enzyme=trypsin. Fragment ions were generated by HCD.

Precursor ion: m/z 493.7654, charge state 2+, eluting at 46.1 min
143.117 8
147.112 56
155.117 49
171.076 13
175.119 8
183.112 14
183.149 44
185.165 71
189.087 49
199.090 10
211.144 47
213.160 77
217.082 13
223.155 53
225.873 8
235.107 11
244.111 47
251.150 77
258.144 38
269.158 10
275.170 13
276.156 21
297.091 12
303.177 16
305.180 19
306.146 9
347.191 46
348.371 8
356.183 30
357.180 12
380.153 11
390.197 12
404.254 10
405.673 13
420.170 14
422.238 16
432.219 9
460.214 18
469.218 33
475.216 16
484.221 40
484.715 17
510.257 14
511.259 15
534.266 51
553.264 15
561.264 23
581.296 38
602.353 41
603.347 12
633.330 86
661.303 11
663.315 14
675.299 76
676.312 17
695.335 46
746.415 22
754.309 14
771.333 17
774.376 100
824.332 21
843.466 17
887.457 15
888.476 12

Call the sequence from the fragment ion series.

The precursor m/z of 493.7654 at charge 2+ translates to a neutral mass of 985.516 Da.

y ladder (C-terminus first), start = water + proton (19.018):
y1 175.119: +156.101 = R
y? 303.177: +128.058 = possibly Q, or A + G
y? 432.219: +129.042 = E
y? 561.264: +129.045 = E
y? 675.299: +114.035 = N
y? 774.376: +99.077 = V
y? 887.457: +113.081 = L/I
Delta mass, final y ion to intact peptide (MH+): 99.07 = V

Sequence with mass gaps: VLVNEE(128.058 Da)R. Mass does not tell L from I, so L stands for either.

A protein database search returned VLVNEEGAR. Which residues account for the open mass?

128.058 = GA (calculated 128.059)
Its calculated mass is 985.519 Da, and the precursor gives 985.516.

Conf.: 0.99
What each peak is: y1 175.119; a2 185.165; b2 213.160; y3 303.177; y4 432.219; y5 561.264; y6 675.299; y7 774.376; y8 887.457
Likely also present: AAPLVSGNTR (2+), giving y5 534.266; y6 633.330; y7 746.415; y8 843.466